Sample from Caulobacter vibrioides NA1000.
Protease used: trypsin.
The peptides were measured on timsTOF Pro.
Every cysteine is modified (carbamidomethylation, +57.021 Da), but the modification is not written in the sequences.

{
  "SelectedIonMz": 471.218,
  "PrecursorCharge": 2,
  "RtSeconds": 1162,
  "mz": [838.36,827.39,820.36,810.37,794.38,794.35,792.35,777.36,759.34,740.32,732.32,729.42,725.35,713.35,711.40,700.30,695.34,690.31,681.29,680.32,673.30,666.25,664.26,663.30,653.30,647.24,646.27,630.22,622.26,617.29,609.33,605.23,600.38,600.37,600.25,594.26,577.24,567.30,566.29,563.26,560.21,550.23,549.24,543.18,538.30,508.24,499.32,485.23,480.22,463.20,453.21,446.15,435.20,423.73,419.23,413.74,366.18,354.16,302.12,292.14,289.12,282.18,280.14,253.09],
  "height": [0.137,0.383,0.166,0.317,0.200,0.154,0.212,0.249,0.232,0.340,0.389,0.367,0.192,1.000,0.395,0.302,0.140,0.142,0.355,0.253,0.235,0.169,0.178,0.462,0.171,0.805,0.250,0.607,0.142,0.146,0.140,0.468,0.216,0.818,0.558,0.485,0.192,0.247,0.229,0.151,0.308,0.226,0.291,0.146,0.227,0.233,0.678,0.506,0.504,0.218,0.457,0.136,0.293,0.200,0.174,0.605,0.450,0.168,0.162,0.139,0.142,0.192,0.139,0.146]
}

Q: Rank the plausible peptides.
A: {"NNLDHSLE": "99%"}

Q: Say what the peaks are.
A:
* 289.12 = b5-NH3++
* 366.18 = internal LDH
* 453.21 = internal LDHS
* 480.22 = internal NLDH
* 485.23 = y4
* 577.24 = b5-NH3
* 594.26 = b5
* 600.25 = y5
* 664.26 = b6-NH3
* 681.29 = b6
* 695.34 = y6-H2O
* 713.35 = y6
* 777.36 = b7-NH3
* 794.38 = b7
* 810.37 = y7-NH3
* 827.39 = y7